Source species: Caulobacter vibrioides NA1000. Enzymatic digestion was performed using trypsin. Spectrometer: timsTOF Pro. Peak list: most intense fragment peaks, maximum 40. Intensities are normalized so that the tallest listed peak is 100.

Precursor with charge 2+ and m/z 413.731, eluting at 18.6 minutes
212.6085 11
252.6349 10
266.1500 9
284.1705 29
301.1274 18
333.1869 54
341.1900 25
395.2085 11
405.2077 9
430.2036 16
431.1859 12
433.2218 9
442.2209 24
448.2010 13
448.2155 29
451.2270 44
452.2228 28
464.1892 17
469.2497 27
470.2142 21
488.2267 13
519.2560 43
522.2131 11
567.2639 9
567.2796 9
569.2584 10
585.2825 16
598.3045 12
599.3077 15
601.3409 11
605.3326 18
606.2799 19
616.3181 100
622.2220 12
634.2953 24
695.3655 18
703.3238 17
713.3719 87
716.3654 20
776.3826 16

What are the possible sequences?
LPFQGHK - 99%

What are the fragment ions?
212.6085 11 ?
252.6349 10 ?
266.1500 9 ?
284.1705 29 y2+
301.1274 18 ?
333.1869 54 ?
341.1900 25 y3+
395.2085 11 ?
405.2077 9 ?
430.2036 16 PFQG internal
431.1859 12 ?
433.2218 9 ?
442.2209 24 ?
448.2010 13 ?
448.2155 29 ?
451.2270 44 ?
452.2228 28 y4-NH3+
464.1892 17 ?
469.2497 27 y4+
470.2142 21 FQGH internal
488.2267 13 ?
519.2560 43 ?
522.2131 11 ?
567.2639 9 PFQGH internal
567.2796 9 ?
569.2584 10 ?
585.2825 16 ?
598.3045 12 ?
599.3077 15 ?
601.3409 11 ?
605.3326 18 ?
606.2799 19 ?
616.3181 100 y5+
622.2220 12 ?
634.2953 24 ?
695.3655 18 ?
703.3238 17 ?
713.3719 87 y6+
716.3654 20 ?
776.3826 16 ?
Likely interfering peptide: YYHGLSADSAR, charge 3, m/z 413.86; its peaks: y3+ 333.1869, y4+ 448.2155, b3+ 464.1892, y6+ 606.2799, b5+ 634.2953, y8+ 776.3826